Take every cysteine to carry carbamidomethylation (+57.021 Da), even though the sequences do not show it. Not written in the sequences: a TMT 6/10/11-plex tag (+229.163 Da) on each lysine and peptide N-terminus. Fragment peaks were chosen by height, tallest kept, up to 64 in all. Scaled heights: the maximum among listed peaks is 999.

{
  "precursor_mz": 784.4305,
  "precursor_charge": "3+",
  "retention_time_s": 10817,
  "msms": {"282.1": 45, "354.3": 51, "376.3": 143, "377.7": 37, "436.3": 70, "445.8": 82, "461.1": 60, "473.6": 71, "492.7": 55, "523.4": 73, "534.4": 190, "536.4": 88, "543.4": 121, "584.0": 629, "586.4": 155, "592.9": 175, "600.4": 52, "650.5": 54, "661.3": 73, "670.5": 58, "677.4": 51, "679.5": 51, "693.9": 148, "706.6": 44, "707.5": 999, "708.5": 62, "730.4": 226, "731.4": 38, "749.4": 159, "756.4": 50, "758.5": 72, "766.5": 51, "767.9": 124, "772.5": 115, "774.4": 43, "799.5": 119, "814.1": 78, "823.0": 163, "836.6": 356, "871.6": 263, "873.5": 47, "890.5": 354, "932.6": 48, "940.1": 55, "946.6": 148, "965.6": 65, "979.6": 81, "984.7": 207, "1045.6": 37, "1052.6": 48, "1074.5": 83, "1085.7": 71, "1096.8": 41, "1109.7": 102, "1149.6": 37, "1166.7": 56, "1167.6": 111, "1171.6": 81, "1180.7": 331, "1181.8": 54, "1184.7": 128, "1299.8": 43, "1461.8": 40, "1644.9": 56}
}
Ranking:
  EAGITAVLTVDSEEPSFK, 99%
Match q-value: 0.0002; Source protein: Dual specificity protein phosphatase 12 (DUSP12, Q9UNI6); Stretches of unproven order: E1-I4, T5-A6, P15-S16
Interpreted peaks: y4^2+ 354.3, y1 376.3, y2 523.4, b9-18^2+ 534.4, b9^2+ 543.4, b10-18^2+ 584.0, b10^2+ 592.9, b4 600.4, b11^2+ 650.5, b12^2+ 693.9, y4 707.5, y4 isotope 708.5, b13-18^2+ 749.4, b13^2+ 758.5, b6 772.5, b14-18^2+ 814.1, b14^2+ 823.0, y5 836.6, b7 871.6, y6 965.6, b17-18^2+ 979.6, b8 984.7, y7 1052.6, b9 1085.7, y8-18 1149.6, b10-18 1166.7, y8 1167.6, b10 1184.7, b11 1299.8, b14 1644.9

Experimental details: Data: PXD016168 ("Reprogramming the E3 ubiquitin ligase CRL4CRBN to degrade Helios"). The sample was sourced from Homo sapiens. Digestion was done with trypsin. For these measurements the instrument was Orbitrap Fusion Lumos and fragmentation was done by CID. Low-resolution MS/MS; allow 0.5 m/z on fragment masses.